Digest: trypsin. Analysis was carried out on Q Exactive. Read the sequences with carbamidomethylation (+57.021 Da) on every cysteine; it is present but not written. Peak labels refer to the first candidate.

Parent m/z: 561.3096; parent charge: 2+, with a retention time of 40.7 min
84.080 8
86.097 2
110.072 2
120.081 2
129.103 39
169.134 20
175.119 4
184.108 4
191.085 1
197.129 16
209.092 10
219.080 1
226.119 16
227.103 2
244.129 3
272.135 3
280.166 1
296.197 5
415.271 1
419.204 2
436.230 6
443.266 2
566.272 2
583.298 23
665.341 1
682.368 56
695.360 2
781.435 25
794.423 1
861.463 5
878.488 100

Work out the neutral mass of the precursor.
1120.605 Da, the result of (m/z minus 1.00728) times 2.

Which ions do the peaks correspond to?
175.119 -> y1 +R | 436.230 -> y3 +FN | 583.298 -> y4 +F | 682.368 -> y5 +V | 781.435 -> y6 +V | 878.488 -> y7 +P | 244.129 -> b2 +DK | 272.135 -> y2-NH3 | 419.204 -> y3-NH3 | 566.272 -> y4-NH3 | 665.341 -> y5-NH3 | 861.463 -> y7-NH3 | 226.119 -> b2-H2O | 227.103 -> b2-NH3 | 169.134 -> internal PV-CO | 197.129 -> internal PV | 296.197 -> internal PVV | 443.266 -> internal PVVF | 84.080 -> imm. K-NH3 | 120.081 -> imm. F

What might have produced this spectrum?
{"DKPVVFFNR": 0.99}

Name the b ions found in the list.
b2.

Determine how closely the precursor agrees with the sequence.
The error is +1.5 ppm, given a calculated m/z of 561.3087.

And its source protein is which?
Glucose/galactose-binding lipoprotein (mglB, A0A0B7GVQ8, Treponema phagedenis), residues 34 to 42 (not unique: other genes encoding it, 1).